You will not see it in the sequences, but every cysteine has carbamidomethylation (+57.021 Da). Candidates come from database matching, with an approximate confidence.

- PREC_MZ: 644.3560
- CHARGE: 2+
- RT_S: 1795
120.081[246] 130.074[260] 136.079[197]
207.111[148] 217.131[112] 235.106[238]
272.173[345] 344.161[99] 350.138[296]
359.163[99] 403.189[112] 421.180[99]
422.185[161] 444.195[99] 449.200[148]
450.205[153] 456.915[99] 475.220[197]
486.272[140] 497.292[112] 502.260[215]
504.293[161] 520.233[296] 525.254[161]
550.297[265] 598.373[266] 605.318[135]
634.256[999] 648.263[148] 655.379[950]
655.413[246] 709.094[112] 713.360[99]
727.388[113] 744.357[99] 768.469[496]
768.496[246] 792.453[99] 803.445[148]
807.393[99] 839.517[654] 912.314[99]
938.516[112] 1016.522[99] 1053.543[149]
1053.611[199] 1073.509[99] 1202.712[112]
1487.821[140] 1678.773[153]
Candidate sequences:
#1 SFDVALGINVPR (high, 99%)
Calculated monoisotopic mass: 1286.6983 Da | Precursor mass error: -0.7 ppm | Matched intensity: 43% | Backbone bonds with an ion: 8 of 11 | Source protein: UTP--glucose-1-phosphate uridylyltransferase (T265_09173, A0A075A5U2) | Position in protein: 376-387 | Taxon: Opisthorchis viverrini | Observed mass: 1286.697 Da | Residues whose order the peaks leave open: S1-F2, N9-V10, P11-R12
Ions assigned: 120.081 Imm-F, 207.111 a2, 235.106 b2, 272.173 y2, 350.138 b3, 449.200 b4, 520.233 b5, 598.373 y5, 655.379 y6, 768.469 y7, 803.445 b8, 839.517 y8, 1016.522 b10, 1053.611 y10

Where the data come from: The origin of the sample is Opisthorchis viverrini. The sample: material: 120k extracellular vesicles from adult worm excretory/secretory products; medium: RPMI 1640 with 1% glucose; extract: intravesicular cargo proteins (sonication release); fraction: gel slice 5. Protease used: trypsin. Acquired on TripleTOF 6600.